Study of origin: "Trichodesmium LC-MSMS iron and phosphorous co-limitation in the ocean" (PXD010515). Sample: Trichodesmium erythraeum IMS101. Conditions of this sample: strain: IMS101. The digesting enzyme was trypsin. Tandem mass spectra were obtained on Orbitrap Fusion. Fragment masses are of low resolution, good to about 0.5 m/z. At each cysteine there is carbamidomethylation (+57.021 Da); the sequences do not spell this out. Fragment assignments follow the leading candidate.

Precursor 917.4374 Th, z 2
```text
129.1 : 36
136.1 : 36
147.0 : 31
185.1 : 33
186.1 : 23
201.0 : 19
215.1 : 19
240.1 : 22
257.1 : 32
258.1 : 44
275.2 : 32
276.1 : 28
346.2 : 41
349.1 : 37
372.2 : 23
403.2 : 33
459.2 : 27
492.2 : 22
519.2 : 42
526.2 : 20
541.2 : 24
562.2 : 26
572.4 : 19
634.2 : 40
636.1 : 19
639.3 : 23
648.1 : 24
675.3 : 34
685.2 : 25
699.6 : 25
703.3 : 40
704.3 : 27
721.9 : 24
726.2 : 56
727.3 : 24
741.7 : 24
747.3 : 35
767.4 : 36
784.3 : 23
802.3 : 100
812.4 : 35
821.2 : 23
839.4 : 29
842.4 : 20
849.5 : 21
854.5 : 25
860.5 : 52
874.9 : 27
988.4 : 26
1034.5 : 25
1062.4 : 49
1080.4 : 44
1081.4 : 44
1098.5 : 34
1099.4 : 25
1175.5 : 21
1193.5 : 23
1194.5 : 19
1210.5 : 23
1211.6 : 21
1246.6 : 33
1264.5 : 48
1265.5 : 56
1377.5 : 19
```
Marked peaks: 147.0 y1 +K; 492.2 y5; 639.3 y6 +F; 726.2 y7 +S; 839.4 y8 +I; 1210.5 y11 +LEE; 349.1 b3 +YGQ; 129.1 y1-H2O; 1193.5 y11-NH3; 849.5 b7-NH3; 727.3 y7 M+1; 1194.5 y11-NH3 M+1; 1211.6 y11 M+1
Top hit: YGQFQLEEISFGSSNK
Match probability: 90%
Formula: C82H120N20O28 | Precursor error: +1.2 ppm | Share of listed intensity explained: 18% | Protein: Phthiocerol/phthiodiolone dimycocerosyl transferase (Tery_3214, Q10ZJ1) | Location: 360-375 | Protein's organism: Trichodesmium erythraeum